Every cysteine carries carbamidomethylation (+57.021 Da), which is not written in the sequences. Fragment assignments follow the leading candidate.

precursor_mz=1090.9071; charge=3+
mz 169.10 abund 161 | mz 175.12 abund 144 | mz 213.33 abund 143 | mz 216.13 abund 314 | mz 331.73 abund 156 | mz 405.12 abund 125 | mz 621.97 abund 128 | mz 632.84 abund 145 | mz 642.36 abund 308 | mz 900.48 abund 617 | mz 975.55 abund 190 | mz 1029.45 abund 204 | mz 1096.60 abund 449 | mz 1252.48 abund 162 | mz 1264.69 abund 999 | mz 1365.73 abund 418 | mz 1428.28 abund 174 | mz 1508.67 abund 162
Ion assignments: y8 = 900.48, y10 = 1096.60, y12 = 1264.69, y12++ = 632.84, y13 = 1365.73, y27++ = 1428.28, b9 = 1029.45, internal PA = 169.10, internal SK = 216.13
Possible sequences: {"AESKPEEEEPAKLPAVTVTPAPVPDIKGDQK": 0.60}
Measured neutral mass: 3269.699 Da

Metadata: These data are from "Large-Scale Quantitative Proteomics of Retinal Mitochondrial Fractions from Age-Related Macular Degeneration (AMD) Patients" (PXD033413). Sample species: Homo sapiens. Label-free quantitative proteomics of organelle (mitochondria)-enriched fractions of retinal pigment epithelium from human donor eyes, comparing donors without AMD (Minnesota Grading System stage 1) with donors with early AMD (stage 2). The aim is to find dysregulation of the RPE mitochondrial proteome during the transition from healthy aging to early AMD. Recorded for this sample: material: retinal pigment epithelium, organelle-enriched fraction; clinical group: no AMD (Minnesota Grading System stage 1). Proteolytic enzyme: trypsin. MS instrument: Orbitrap Fusion Lumos.